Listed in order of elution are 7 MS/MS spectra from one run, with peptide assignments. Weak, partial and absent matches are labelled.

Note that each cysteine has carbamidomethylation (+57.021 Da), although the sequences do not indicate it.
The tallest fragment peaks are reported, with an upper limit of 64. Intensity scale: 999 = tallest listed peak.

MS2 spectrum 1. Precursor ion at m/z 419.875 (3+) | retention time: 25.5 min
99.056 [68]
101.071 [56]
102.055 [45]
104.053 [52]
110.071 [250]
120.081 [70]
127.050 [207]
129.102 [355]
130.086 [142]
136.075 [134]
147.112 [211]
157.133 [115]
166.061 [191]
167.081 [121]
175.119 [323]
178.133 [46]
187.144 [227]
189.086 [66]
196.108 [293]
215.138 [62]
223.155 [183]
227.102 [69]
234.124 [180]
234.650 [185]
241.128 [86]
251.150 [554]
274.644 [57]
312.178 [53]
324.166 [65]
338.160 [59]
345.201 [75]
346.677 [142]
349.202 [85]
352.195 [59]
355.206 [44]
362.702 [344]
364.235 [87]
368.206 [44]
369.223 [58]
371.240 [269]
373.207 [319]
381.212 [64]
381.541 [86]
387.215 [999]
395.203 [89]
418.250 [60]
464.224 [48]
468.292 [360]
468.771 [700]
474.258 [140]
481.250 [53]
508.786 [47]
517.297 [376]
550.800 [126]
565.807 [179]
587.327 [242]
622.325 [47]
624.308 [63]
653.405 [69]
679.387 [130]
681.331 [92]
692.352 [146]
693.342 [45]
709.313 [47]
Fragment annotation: [(129.102, "y1-H2O+"), (371.240, "b3+"), (110.071, "imm. H"), (187.144, "a2+"), (147.112, "y1+"), (130.086, "y1-NH3+"), (136.075, "imm. Y"), (681.331, "b5+"), (395.203, "y3-H2O+"), (215.138, "b2+"), (104.053, "imm. M"), (102.055, "imm. E")]
Best hit: TIRYM(+15.99)YEHK isolated at M+1 (about even)

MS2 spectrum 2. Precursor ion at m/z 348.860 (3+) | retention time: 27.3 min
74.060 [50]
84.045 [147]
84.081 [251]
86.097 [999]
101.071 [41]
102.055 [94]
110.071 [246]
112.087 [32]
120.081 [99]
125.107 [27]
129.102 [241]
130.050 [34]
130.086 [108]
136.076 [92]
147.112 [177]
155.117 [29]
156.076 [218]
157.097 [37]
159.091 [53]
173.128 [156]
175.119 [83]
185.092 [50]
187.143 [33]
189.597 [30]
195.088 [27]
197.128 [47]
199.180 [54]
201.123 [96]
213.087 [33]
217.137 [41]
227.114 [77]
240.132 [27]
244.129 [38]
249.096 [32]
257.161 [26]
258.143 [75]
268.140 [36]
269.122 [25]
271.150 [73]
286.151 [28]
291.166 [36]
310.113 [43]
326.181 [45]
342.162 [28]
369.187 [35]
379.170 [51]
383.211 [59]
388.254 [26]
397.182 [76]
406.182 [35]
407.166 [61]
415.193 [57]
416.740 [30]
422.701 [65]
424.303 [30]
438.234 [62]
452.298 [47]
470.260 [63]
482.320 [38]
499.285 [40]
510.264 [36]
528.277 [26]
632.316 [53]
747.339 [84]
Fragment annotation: [(86.097, "imm. L/I"), (84.081, "imm. K-NH3"), (129.102, "y1-H2O+"), (147.112, "y1+"), (84.045, "imm. E-H2O"), (130.086, "y1-NH3+"), (102.055, "a1+"), (397.182, "b3-H2O+"), (258.143, "y2-NH3+"), (415.193, "b3+"), (74.060, "y1++"), (101.071, "imm. Q"), (499.285, "y4-H2O+"), (268.140, "b2-H2O+"), (510.264, "b4-H2O+"), (112.087, "imm. R-NH3"), (286.151, "b2+"), (257.161, "y2-H2O+"), (388.254, "y3+"), (528.277, "b4+"), (269.122, "b2-NH3+")]
Best hit: ERELELQK (more likely than not)

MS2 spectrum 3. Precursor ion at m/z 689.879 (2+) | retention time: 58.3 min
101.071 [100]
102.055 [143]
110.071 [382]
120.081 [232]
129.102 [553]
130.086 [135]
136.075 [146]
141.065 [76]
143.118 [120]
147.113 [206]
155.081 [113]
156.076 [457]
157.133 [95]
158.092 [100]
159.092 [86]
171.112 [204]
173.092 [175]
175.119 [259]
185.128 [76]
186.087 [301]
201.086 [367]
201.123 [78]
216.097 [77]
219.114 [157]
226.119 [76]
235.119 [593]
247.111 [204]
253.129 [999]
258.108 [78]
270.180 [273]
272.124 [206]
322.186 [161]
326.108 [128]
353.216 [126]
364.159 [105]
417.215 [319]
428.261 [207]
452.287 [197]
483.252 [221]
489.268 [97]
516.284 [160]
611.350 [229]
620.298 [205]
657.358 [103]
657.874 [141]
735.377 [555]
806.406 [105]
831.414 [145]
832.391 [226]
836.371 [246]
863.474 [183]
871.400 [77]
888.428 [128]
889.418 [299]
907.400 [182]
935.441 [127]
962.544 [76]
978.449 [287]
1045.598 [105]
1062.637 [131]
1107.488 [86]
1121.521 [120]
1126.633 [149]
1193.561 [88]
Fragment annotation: [(253.129, "y2+"), (235.119, "y2-H2O+"), (735.377, "y7+"), (156.076, "y1+"), (110.071, "imm. H"), (417.215, "b4+"), (270.180, "b3+"), (483.252, "int PGSIQ"), (171.112, "b2+"), (452.287, "b5-CH4SO+"), (863.474, "y8+"), (516.284, "b5+"), (1126.633, "b11+"), (657.874, "parent-CH4SO++"), (353.216, "b4-CH4SO+"), (143.118, "a2+"), (364.159, "y3-NH3+"), (101.071, "imm. Q"), (962.544, "y9+")]
Best hit: GLVM(+15.99)VKPGSIQPH (almost certain)
Formula: C61H103N17O17S

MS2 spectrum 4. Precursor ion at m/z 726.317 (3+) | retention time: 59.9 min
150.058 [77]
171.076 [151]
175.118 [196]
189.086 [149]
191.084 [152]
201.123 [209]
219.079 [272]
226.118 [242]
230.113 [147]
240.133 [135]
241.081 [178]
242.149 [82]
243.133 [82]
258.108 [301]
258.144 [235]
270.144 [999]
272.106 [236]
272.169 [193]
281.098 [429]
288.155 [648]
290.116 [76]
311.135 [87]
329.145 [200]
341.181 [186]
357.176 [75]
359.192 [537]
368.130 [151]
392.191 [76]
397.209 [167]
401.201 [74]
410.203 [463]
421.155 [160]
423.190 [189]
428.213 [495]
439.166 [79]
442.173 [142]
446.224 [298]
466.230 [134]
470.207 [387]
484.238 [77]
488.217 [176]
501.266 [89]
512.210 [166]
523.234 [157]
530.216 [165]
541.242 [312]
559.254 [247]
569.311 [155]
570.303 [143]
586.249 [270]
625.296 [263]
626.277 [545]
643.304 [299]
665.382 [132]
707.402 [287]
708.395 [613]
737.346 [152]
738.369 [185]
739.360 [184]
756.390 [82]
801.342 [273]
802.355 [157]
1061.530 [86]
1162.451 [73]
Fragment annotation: [(626.277, "b6-NH3+"), (359.192, "y3-CH4SO+"), (258.108, "b2+"), (643.304, "b6+"), (801.342, "y6+"), (586.249, "y4+"), (625.296, "b6-H2O+"), (258.144, "y2-H2O+"), (329.145, "b3+"), (423.190, "y3+"), (738.369, "b7-H2O+"), (739.360, "b7-NH3+"), (241.081, "b2-NH3+"), (512.210, "b5-H2O+"), (530.216, "b5+"), (737.346, "y6-CH4SO+"), (230.113, "a2+"), (311.135, "b3-H2O+"), (756.390, "b7+"), (439.166, "int QYM(+15.99)"), (1162.451, "y9+")]
Best hit: QEASNLLQESNCSQYM(+15.99)EK isolated at M+2 (almost certain)
Formula: C87H139N25O36S2

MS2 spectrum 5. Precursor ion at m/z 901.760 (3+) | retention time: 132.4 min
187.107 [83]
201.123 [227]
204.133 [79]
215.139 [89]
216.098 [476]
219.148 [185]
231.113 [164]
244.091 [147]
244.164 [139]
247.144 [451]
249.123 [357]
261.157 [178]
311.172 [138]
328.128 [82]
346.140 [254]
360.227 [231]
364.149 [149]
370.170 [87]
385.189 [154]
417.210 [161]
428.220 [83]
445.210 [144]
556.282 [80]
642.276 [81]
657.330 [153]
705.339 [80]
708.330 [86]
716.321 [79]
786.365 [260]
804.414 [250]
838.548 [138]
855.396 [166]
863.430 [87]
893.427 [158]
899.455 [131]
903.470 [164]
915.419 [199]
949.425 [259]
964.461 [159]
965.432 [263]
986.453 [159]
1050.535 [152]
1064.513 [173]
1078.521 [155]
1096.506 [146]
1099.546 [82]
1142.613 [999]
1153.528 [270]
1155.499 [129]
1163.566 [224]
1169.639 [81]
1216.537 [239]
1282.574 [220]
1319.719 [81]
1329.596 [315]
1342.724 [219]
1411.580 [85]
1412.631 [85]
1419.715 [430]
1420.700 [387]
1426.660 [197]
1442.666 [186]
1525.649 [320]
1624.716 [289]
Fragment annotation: [(1420.700, "b13+"), (249.123, "a2+"), (1525.649, "y13+"), (1624.716, "y14+"), (1153.528, "y10+"), (786.365, "y7+"), (949.425, "y8+"), (346.140, "b3-H2O+"), (1282.574, "y11+"), (1078.521, "b10+"), (657.330, "y6+"), (364.149, "b3+"), (1096.506, "y9+"), (445.210, "b4-H2O+"), (428.220, "y4+"), (187.107, "y2-NH3+"), (556.282, "y5+"), (204.133, "y2+")]
Best hit: EFSVQSLTSVVNEEGFYETQSHGK isolated at M+1 (almost certain)
Formula: C118H176N30O43

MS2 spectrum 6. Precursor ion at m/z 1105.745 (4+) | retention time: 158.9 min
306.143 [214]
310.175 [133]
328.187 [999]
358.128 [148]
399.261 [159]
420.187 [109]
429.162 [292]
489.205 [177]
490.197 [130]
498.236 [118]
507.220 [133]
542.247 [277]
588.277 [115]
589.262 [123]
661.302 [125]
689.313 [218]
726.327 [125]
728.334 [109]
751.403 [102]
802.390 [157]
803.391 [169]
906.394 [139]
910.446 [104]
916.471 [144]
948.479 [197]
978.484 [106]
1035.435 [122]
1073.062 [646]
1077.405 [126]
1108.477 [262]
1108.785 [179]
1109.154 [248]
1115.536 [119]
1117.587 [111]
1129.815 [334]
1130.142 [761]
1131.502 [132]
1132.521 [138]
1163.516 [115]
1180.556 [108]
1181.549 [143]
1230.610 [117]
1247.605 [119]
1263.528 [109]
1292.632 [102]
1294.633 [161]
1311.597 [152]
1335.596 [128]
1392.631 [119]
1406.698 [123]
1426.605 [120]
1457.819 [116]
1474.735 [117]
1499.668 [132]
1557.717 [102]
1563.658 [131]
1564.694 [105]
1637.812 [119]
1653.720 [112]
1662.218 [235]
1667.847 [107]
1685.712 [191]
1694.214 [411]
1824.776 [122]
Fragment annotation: [(328.187, "b3+"), (1130.142, "y27+++ M+1"), (1694.214, "y27++"), (1129.815, "y27+++"), (1662.218, "y27-CH4SO++"), (306.143, "int SFA"), (1685.712, "y27-NH3++"), (1311.597, "y10+"), (906.394, "y7+"), (310.175, "b3-H2O+"), (1499.668, "y12-CH4SO+"), (1131.502, "y9-NH3+"), (1563.658, "y12+"), (661.302, "y5+"), (1035.435, "y8+"), (1426.605, "y11+"), (498.236, "y4+"), (420.187, "int NSFA")]
Best hit: VLDVSNSFAVPFDEDDKDDSVWFLDHDYLENMYGM(+15.99)FK isolated at M+1 (highly likely)
Formula: C200H280N44O66S2

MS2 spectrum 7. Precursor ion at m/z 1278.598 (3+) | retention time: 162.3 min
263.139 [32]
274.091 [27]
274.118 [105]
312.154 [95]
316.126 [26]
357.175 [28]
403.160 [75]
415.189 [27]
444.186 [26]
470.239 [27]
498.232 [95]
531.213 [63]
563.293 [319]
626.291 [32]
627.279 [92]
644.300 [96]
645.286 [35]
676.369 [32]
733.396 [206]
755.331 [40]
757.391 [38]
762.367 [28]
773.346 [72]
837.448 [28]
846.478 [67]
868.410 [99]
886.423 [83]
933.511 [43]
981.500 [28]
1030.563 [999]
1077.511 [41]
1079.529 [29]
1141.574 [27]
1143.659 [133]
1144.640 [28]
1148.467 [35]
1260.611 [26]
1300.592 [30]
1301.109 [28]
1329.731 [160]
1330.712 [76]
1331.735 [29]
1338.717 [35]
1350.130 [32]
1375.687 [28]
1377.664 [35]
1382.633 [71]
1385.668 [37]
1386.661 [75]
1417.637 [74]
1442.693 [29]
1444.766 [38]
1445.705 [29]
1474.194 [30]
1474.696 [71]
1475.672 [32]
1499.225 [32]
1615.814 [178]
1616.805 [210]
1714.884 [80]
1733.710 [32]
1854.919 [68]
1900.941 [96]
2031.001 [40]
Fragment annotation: [(1030.563, "y9+"), (563.293, "y4+"), (1616.805, "y14+ M+1"), (733.396, "y6+"), (1615.814, "y14+"), (1329.731, "y11+"), (1143.659, "y10+"), (274.118, "int SW"), (868.410, "b7-H2O+"), (1900.941, "y16+"), (312.154, "b3-H2O+"), (498.232, "b4-H2O+"), (627.279, "b5-H2O+"), (886.423, "b7+"), (1714.884, "y15+"), (403.160, "int SWE"), (773.346, "b6+"), (1474.696, "y25++"), (1382.633, "y23++"), (846.478, "y7+"), (933.511, "y8+"), (755.331, "b6-H2O+"), (1444.766, "y12+"), (645.286, "b5+"), (676.369, "y5+"), (1442.693, "y25-CH4SO++"), (981.500, "b8-H2O+"), (1301.109, "y22++"), (444.186, "int WEQ"), (316.126, "int WE")]
Best hit: EISWEQILAYGDM(+15.99)N(+0.98)HEWVGNDWLPSLGLPQYR (about even); alternatively EISWEQILAYGDM(+15.99)NHEWVGNDWLPSLGLPQYR isolated at M+1 (less likely)
The 1 Da shift has two readings: isotope or deamidation.

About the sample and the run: In terms of species, the sample is from Mus musculus. Peptides were generated by digestion with trypsin. The instrument was Q Exactive Plus, and the fragmentation method was HCD.